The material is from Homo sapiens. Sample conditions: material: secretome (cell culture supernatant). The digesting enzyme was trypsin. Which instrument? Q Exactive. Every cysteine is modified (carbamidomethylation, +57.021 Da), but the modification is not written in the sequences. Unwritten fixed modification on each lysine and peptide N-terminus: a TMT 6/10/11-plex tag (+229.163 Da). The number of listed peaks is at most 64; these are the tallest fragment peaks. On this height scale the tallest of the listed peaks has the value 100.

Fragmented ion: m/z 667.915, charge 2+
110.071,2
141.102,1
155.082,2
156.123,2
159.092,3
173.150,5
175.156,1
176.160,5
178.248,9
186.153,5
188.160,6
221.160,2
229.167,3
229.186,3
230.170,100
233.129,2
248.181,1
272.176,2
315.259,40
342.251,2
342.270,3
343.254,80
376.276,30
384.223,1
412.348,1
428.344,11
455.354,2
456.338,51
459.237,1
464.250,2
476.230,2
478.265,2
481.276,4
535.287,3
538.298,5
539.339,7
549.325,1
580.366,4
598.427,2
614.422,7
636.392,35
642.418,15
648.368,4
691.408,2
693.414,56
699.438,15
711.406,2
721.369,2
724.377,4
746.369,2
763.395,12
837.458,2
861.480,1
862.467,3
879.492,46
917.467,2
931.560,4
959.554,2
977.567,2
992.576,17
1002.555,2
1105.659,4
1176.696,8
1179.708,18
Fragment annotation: 155.082 is int(GP), 159.092 is Imm-W, 230.170 is whole tag, 315.259 is a1, 343.254 is b1, 376.276 is y1, 428.344 is a2, 456.338 is b2, 539.339 is y2, 614.422 is a3, 636.392 is y3, 642.418 is b3, 693.414 is y4, 699.438 is b4, 862.467 is y5-NH3, 879.492 is y5, 931.560 is a6, 959.554 is b6, 992.576 is y6
Candidate peptides:
1) LIWGPYK - near certain
Mods: only the fixed ones
Monoisotopic mass: 1333.8164 Da
Share of listed intensity explained: 78%
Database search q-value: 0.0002
Protein's organism: Homo sapiens
Order not shown by the fragments: none